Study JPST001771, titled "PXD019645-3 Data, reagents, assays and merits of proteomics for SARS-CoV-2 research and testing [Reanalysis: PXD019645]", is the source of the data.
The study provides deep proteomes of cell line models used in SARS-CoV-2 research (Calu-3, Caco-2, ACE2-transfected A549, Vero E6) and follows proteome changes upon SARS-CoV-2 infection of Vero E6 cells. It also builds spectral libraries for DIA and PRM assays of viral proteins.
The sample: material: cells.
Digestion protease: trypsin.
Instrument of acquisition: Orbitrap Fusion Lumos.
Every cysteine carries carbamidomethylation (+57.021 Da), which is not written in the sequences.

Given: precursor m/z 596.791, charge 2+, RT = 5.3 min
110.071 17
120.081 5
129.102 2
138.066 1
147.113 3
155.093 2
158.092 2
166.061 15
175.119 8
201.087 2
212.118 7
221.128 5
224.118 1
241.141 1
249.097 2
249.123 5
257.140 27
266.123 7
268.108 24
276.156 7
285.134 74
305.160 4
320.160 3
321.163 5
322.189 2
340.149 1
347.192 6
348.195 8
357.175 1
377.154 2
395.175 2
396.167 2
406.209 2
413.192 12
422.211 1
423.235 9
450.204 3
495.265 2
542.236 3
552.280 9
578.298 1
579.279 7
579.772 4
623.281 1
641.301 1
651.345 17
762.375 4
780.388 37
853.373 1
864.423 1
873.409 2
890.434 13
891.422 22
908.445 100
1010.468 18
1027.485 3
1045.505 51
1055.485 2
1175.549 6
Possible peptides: {"FHQEVETFR": 0.99}
Chemical formula: C54H77N15O16
Matched intensity: 75%
Bonds covered: 8 of 8
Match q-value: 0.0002
Precursor neutral mass: 1191.567 Da
Stretches of unproven order: none
Annotated peaks:
175.119 y1 +R
322.189 y2 +F
423.235 y3 +T
552.280 y4 +E
651.345 y5 +V
780.388 y6 +E
908.445 y7 +Q
1045.505 y8 +H
285.134 b2 +FH
413.192 b3 +Q
542.236 b4 +E
641.301 b5 +V
158.092 y1-NH3
305.160 y2-NH3
406.209 y3-NH3
762.375 y6-H2O
890.434 y7-H2O
891.422 y7-NH3
1027.485 y8-H2O
396.167 b3-NH3
257.140 a2
221.128 int(TF-CO)
249.123 int(TF)
266.123 int(HQ)
357.175 int(QEV)
110.071 imm. H
120.081 imm. F